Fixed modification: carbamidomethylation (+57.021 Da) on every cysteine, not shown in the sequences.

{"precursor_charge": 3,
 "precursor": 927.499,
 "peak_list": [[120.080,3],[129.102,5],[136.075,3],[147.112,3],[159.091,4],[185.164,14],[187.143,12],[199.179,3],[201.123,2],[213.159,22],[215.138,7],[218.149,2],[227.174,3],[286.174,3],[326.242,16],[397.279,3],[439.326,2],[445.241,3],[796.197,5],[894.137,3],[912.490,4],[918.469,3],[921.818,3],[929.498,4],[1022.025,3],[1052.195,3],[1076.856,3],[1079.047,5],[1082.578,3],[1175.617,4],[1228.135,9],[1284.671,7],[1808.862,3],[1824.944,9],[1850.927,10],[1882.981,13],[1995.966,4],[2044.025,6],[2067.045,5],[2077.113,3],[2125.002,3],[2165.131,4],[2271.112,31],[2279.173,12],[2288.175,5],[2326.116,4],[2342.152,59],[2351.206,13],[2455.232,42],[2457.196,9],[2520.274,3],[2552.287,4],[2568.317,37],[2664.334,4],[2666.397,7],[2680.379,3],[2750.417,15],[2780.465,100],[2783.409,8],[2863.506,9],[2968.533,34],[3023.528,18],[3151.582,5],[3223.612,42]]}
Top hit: LVILANNCPALRKSEIEYYAMLAK (probable, 90%)
Modifications: only the fixed ones | Molecular formula: C125H206N32O35S2 | Matched intensity: 53% | Backbone bonds with an ion: 8 of 23 | Order not shown by the fragments: L1-V2, C8-L22
Peaks accounted for:
129.10 → y1-H2O
136.08 → immonium Y
147.11 → y1
185.16 → a2
199.18 → internal-IL-CO
201.12 → y2-NH3
213.16 → b2
218.15 → y2
227.17 → internal-IL
326.24 → b3
397.28 → internal-VILA
439.33 → b4
445.24 → y4-NH3
921.82 → prec-NH3^3
1022.03 → y17^2
1079.05 → y18^2
1284.67 → y22^2
2271.11 → y19
2342.15 → y20
2455.23 → y21
2568.32 → y22
2780.47 → prec

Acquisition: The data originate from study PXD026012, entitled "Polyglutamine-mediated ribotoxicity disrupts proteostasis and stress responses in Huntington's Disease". The study covers Homo sapiens and Mus musculus. Sample conditions: method: HCD, Orbitrap MS/MS peak list (MaxQuant). The peptides result from digestion with trypsin. The peak lists were processed by MaxQuant, which moves fragments of known charge to their 1+ m/z.